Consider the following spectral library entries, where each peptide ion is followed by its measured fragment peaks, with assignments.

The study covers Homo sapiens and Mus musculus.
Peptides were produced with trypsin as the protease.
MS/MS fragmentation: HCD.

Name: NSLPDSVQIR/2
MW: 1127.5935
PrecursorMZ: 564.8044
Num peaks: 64
101.071 8 imm(Q)
102.055 7
110.072 46
120.081 13
127.087 4
129.066 4
129.102 31
130.086 12
136.076 23
141.102 4
143.118 13
147.113 14
157.061 5
157.133 4
169.097 5
171.113 5
171.149 4
174.087 13 a2
175.119 23 y1
178.134 4
184.072 7 b2-H2O
185.092 6
199.180 5
200.139 7
202.082 24 b2
203.103 5
213.087 7
214.118 10
223.155 21
226.118 16
228.134 4
238.119 5
242.150 6
244.129 4
249.160 10
251.150 22
261.156 8
279.145 6
280.128 6
297.156 17 b3-H2O
298.137 8 b3-NH3
315.166 23 b3
361.198 6
407.724 17 y7++
595.303 4
602.362 29 y5
660.336 5
660.837 5
664.439 4
674.347 8
682.334 6
707.366 7
707.864 9
715.412 4
717.386 12 y6
742.883 5
743.382 8
769.364 10
797.417 4 y7-NH3
802.403 5
814.441 100 y7
852.407 6
897.422 6
927.529 5 y8
Confidence in the match: 0.99

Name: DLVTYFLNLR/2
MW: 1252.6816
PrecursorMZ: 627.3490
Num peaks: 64
101.071 4
102.940 2
102.947 4
103.059 1
120.081 6 imm(F)
128.107 2
129.103 2
130.086 2
136.076 8 imm(Y)
141.102 2
147.113 3
158.092 1 y1-NH3
173.129 6
175.119 10 y1
183.113 6
185.164 2
199.054 4
200.139 1 internal LN-CO
201.123 100 a2
228.134 2 internal LN
229.118 80 b2
237.123 8 internal TY-CO
247.057 4
260.197 3
261.160 1 internal FL
265.118 5 internal TY
271.175 2 y2-NH3
275.051 3
283.144 2 internal YF-CO
283.171 2
288.203 3 y2
311.139 2 internal YF
328.186 11 b3
346.175 2
347.158 1
364.149 2
375.202 2 internal FLN
385.219 4 y3-NH3
402.245 10 y3
403.110 4
411.223 7 b4-H2O
412.181 3
412.237 1
429.234 5 b4
477.235 2
498.303 1 y4-NH3
504.287 1 y8-H2O++
515.330 18 y4
520.351 1
574.287 2 b5-H2O
635.378 1
645.374 2 y5-NH3
662.397 39 y5
736.426 3
808.436 1 y6-NH3
825.461 43 y6
849.515 1
882.485 3
908.499 2 y7-H2O
909.486 2 y7-NH3
926.508 84 y7
936.491 2
1007.565 2 y8-H2O
1025.577 23 y8
Confidence in the match: 0.99

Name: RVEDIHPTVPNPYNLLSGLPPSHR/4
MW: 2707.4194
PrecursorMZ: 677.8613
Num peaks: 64
110.071 10 imm(H)
136.076 3 imm(Y)
175.119 15 y1
181.097 4
200.139 5
212.103 13 internal PN
233.128 11 internal PY-CO
248.634 3 y4++
251.149 3 internal IH
258.145 3 internal LSG
261.123 4 internal PY
280.165 3
297.161 25 y5++
312.177 3 y2
375.165 28 internal NPY
375.698 5 b6++
376.164 5
399.209 3 y3
419.203 4 internal PPSH
436.229 3
437.213 3
465.742 10 b8-H2O++
474.747 6 b8++
488.251 4 internal PYNL
496.262 18 y4
500.245 30 b4
502.267 4
509.271 5 internal PTVPN
510.281 4
515.276 21 b9-H2O++
524.282 22 b9++
533.283 7
539.267 3
576.288 12 y5-NH3
582.637 7 b15+++
586.261 9 internal PNPYN
593.314 93 y5
607.318 5
613.329 9 b5
615.832 4
620.824 3 b11-H2O++
621.323 4 b11-H2O++ 13C
629.829 100 b11++
699.343 6 internal PNPYNL
706.398 7 y6
722.393 4 a6
745.888 6
750.387 35 b6
759.886 9 b13++
763.419 25 y7
808.398 3 b14-NH3++
816.908 30 b14++
833.431 3 y8-NH3
850.451 61 y8
873.451 10 b15++
883.427 3
930.483 3 b8-H2O
963.535 19 y9
1003.530 3
1019.561 7 a9
1047.556 21 b9
1076.617 5 y10
1190.662 7 y11
1258.651 5 b11
Confidence in the match: 0.99